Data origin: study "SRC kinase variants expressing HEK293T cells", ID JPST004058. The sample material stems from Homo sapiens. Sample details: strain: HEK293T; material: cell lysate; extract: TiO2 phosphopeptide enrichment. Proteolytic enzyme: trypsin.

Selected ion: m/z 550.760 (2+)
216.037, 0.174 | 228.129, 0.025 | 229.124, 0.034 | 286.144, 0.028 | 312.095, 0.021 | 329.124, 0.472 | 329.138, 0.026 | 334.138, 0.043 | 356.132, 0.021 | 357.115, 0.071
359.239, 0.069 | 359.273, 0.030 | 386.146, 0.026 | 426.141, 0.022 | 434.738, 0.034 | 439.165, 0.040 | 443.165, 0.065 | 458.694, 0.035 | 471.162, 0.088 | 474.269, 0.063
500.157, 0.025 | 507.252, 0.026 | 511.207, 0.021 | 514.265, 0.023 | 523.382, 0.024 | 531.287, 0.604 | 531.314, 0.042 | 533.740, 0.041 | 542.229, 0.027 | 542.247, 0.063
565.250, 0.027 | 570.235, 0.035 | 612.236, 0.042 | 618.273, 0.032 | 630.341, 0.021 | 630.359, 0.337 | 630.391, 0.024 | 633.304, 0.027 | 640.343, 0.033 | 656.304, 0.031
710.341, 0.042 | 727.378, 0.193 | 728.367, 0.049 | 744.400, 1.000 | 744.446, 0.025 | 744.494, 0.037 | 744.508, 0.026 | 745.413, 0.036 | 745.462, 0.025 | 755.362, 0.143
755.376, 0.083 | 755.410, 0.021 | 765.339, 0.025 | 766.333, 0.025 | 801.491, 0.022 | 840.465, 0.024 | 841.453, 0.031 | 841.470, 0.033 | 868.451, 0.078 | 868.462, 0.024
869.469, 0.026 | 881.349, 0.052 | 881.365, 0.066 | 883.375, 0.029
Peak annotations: {"229.124": "y4-NH3++", "329.124": "a2", "357.115": "b2", "359.239": "y3", "443.165": "a3", "471.162": "b3", "474.269": "y4", "514.265": "y5-NH3", "531.287": "y5", "542.247": "precursor-NH3++", "570.235": "b4", "630.359": "y6", "727.378": "y7-NH3", "744.400": "y7", "840.465": "y8-NH3"}
Assignment: Y(+79.97)INVGDLAR (99%)
Modified residues: phosphorylation on Y1; Theoretical neutral mass: 1099.5063 Da; Share of listed intensity explained: 63%; Protein match: Adenylate kinase isoenzyme 6 (AK6, Q9Y3D8); Residues whose order the peaks leave open: Y1-I2, L7-R9